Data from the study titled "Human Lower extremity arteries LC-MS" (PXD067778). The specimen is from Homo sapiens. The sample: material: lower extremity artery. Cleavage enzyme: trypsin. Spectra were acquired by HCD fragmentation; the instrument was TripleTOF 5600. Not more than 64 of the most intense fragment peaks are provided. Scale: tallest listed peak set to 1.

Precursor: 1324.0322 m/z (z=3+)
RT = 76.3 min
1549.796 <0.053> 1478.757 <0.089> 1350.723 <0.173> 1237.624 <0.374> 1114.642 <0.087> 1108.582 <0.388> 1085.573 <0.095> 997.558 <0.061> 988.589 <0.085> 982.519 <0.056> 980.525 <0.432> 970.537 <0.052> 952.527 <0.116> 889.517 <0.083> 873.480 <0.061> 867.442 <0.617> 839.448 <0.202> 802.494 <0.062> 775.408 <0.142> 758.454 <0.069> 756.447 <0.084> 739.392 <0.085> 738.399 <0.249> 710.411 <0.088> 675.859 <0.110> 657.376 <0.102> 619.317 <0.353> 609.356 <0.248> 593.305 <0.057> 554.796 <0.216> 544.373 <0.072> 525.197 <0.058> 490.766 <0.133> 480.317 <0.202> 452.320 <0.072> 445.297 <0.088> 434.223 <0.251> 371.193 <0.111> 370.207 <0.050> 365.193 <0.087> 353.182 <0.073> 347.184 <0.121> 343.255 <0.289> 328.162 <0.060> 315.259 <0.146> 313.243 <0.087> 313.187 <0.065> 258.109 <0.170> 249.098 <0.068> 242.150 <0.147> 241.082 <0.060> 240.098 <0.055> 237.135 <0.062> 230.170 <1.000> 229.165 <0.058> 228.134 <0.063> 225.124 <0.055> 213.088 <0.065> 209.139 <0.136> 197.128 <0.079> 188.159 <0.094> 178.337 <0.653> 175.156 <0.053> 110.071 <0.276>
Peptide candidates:
  (tmt)-LHEEEIQELQAQIQEQHVQIDVDVSK(tmt)PDLT (confidence 99%)
Chemical formula: C167[13C]8H283N43[15N]2O59; Calculated monoisotopic mass: 3969.0737 Da; Precursor error: +0.3 ppm; Share of listed intensity explained: 78%; Backbone bonds with an ion: 14 of 29; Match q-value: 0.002; Species: Homo sapiens; Neutral mass: 3969.075 Da; Specificity: one end was not made by the enzyme
Annotated peaks: imm H = 110.071, internal HV-CO = 209.139, internal PD = 213.088, internal VQ = 228.134, whole tag = 230.170, internal HV = 237.135, internal QE-H2O = 240.098, internal IQ = 242.150, internal QE = 258.109, internal LQA = 313.187, a1+ = 315.259, internal QAQ = 328.162, b1+ = 343.255, internal EIQ-H2O = 353.182, internal QHV = 365.193, internal QIQ = 370.207, internal EIQ = 371.193, b5++ = 434.223, internal SK(tmt) = 445.297, a2+ = 452.320, b2+ = 480.317, b6++ = 490.766, internal HEEE = 525.197, b7++ = 554.796, b3+ = 609.356, b8++ = 619.317, internal SK(tmt)PD = 657.376, b9++ = 675.859, b4+ = 738.399, b11++ = 775.408, y5+ = 802.494, a5+ = 839.448, b5+ = 867.442, y6+ = 889.517, a6+ = 952.527, b6+ = 980.525, y7+ = 988.589, b7+ = 1108.582, b8+ = 1237.624, b9+ = 1350.723, b10+ = 1478.757, b11+ = 1549.796